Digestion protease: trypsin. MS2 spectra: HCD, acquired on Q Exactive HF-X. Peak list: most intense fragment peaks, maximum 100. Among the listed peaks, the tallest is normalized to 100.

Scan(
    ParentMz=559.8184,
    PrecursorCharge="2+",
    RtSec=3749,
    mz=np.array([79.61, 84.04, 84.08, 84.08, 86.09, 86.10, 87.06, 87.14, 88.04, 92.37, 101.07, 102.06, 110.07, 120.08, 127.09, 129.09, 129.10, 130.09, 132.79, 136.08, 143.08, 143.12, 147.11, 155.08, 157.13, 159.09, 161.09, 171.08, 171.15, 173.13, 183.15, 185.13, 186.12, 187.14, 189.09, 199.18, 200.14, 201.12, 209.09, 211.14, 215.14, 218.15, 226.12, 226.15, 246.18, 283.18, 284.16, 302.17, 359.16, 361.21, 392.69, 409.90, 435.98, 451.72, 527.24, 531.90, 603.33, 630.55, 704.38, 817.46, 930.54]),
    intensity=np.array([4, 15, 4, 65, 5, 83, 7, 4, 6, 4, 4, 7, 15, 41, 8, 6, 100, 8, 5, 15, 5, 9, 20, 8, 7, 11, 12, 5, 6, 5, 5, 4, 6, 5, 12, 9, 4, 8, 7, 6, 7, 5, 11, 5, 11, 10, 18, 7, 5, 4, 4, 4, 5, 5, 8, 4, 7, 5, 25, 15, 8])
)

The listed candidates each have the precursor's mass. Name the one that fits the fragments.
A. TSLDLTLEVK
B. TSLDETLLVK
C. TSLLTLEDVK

Best fit: C

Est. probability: 99%
Ion assignments: 147.11: y1, 246.18: y2, 361.21: y3, 603.33: y5, 704.38: y6, 817.46: y7, 930.54: y8, 189.09: b2, 302.17: b3, 129.10: y1-H2O, 130.09: y1-NH3, 171.08: b2-H2O, 284.16: b3-H2O, 161.09: a2, 84.04: immonium E-H2O, 84.08: immonium K-NH3, 86.10: immonium L/I, 88.04: immonium D, 102.06: immonium E